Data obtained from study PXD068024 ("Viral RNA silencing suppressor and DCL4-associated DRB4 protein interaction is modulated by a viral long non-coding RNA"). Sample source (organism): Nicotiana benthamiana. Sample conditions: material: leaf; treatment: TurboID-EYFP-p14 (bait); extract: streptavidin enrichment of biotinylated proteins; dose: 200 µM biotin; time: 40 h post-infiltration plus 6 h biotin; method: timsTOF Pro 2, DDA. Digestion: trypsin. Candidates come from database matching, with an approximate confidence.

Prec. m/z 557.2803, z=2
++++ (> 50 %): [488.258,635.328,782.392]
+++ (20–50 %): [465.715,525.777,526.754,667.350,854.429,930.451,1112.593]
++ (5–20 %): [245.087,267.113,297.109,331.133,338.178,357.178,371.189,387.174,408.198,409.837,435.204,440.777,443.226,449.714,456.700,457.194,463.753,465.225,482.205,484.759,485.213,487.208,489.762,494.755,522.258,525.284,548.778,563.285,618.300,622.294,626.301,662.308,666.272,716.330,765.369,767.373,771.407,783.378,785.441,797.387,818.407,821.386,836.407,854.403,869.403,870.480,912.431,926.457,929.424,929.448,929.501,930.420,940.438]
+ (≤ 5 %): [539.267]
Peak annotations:
- 488.26: y4
- 635.33: y5
- 782.39: y6
- 929.42: y7
- 465.23: y7(2+)
- 626.30: b5
- 618.30: y5-NH3
- 765.37: y6-NH3
- 456.70: y7-NH3(2+)
- 525.28: prec-CH4SO(2+)
- 408.20: int LM(+15.99)F
Call: ALM(+15.99)FFNAQR
Estimated confidence: confident, 98%
Calculated monoisotopic mass: 1112.5437 Da | Precursor mass error: +2.1 ppm | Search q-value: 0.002 | Precursor neutral mass: 1112.546 Da | Order not fixed by the main ion series: A1-L2, N6-R9